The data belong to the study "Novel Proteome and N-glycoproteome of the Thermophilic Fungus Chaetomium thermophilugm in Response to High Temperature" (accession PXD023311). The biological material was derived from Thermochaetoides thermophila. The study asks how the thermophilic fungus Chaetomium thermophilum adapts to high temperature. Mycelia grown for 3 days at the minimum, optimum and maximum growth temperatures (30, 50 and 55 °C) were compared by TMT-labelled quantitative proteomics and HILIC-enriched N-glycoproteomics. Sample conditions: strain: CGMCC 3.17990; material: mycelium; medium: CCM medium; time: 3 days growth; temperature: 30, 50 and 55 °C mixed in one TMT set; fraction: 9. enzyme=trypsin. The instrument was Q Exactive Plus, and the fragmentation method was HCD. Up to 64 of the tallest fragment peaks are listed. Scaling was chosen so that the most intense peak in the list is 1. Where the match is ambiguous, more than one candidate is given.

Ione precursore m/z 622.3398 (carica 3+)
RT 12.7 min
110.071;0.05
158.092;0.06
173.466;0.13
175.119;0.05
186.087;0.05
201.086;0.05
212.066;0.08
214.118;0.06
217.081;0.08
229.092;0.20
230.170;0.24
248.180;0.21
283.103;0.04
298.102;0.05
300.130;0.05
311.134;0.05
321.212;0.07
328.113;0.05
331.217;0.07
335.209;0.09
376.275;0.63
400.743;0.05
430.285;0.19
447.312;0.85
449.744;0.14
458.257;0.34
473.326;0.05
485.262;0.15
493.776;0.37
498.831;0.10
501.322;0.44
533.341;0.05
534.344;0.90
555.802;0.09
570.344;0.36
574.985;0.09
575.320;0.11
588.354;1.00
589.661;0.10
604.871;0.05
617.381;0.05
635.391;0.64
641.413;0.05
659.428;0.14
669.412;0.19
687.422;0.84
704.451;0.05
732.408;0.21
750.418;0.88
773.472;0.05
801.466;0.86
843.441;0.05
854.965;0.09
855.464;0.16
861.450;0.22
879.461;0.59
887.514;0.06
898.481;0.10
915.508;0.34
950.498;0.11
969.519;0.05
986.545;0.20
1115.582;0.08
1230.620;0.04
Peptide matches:
  [TMT6plex]-TVASVNNAEDTSAK[TMT6plex], near certain, 99%
Modified residues: a TMT 6/10/11-plex tag on the N-terminus and a TMT 6/10/11-plex tag on K14; Elemental formula: C72[13C]8H135N19[15N]2O29; Monoisotopic mass: 1863.9944 Da; Bond coverage: 13 of 13; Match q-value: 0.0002; Residues the ladder does not order: none
Interpreted peaks: b4 at 588.354, y3 at 534.344, y5 at 750.418, b6 at 801.466, y2 at 447.312, b5 at 687.422, y4 at 635.391, y1 at 376.275, y6 at 879.461, b3 at 501.322, b4-H2O at 570.344, b7 at 915.508, cleaved tag at 230.170, y6-H2O at 861.450, y5-H2O at 732.408, internal NN at 229.092, b8 at 986.545, b2 at 430.285, b5-H2O at 669.412, a5 at 659.428, y7 at 950.498, b7-NH3 at 898.481, b9 at 1115.582, internal DT at 217.081, b1 at 331.217, a7 at 887.514, internal NA-CO at 158.092, internal VN at 214.118, internal NNA at 300.130, internal AE at 201.086, b8-NH3 at 969.519, y4-H2O at 617.381, internal NA at 186.087, a3 at 473.326, a6 at 773.472, b10 at 1230.620